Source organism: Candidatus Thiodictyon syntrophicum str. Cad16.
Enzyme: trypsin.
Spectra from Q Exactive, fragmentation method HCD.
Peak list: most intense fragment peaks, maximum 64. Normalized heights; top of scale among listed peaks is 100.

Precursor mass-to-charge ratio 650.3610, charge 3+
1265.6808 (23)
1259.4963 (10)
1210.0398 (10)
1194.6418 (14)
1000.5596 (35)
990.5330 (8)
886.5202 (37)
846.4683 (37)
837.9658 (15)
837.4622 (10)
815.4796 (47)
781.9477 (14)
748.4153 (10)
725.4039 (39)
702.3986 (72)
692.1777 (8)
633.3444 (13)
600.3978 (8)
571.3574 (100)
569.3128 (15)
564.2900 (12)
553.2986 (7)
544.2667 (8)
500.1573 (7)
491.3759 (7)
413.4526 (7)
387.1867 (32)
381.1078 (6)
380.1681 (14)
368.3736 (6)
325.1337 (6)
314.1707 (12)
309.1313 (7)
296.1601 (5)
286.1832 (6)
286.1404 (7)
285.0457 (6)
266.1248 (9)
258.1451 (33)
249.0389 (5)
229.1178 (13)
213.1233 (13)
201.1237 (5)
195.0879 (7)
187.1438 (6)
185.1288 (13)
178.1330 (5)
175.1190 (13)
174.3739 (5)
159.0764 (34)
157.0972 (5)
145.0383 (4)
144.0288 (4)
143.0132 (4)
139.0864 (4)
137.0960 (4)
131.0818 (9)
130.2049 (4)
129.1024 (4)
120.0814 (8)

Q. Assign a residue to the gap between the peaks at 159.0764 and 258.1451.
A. A difference of 99.0687 is observed; it matches valine (V), residue mass 99.0684.

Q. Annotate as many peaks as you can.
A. y1 +R = 175.1190, y5 = 571.3574, y5++ = 286.1832, y6 +M = 702.3986, y7 +I = 815.4796, y8 +A = 886.5202, y9 +N = 1000.5596, y10++ +H = 569.3128, y11 +G = 1194.6418, y12 +A = 1265.6808, y12++ = 633.3444, y14++ +AI = 725.4039, y15++ +L = 781.9477, y16++ +E = 846.4683, b2 +TG = 159.0764, b3 +V = 258.1451, b4 +E = 387.1867, y16-H2O++ = 837.4622, b6-H2O = 553.2986, a2 = 131.0818, GV-CO internal = 129.1024, GV internal = 157.0972, LA internal = 185.1288, GH internal = 195.0879, TV internal = 201.1237, VE internal = 229.1178, AGH internal = 266.1248, GVE internal = 286.1404, ELA-H2O internal = 296.1601, GHN internal = 309.1313, ELA internal = 314.1707, AGHN internal = 380.1681, y16-H2O++ M+1 = 837.9658

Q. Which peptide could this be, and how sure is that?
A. TGVELAIAGHNAIMPTVVR - 99%

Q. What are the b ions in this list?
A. b2, b3 and b4.